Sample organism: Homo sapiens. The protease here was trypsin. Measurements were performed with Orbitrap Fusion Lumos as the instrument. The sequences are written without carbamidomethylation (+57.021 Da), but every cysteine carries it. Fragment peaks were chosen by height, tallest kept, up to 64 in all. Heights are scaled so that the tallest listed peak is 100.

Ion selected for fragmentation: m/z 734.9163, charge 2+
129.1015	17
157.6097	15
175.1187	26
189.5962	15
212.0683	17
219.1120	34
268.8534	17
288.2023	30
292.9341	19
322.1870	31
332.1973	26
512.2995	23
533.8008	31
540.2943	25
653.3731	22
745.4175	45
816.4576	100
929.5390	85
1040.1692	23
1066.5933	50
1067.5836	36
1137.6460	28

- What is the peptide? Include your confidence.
  * AFLAHLASAVAELR - almost certain, 99%

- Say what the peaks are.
  175.1187 → y1
219.1120 → b2
288.2023 → y2
322.1870 → internal LAH
332.1973 → b3
512.2995 → a5
533.8008 → y10++
540.2943 → b5
653.3731 → b6
745.4175 → y7
816.4576 → y8
929.5390 → y9
1066.5933 → y10
1137.6460 → y11

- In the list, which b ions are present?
  b2, b3, b5 and b6.

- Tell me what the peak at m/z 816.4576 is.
  m/z 816.4576, ion y8, the last 8 residues (ASAVAELR), charge 1+.

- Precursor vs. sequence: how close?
  The calculated m/z is 734.9172, so the error is -1.2 ppm.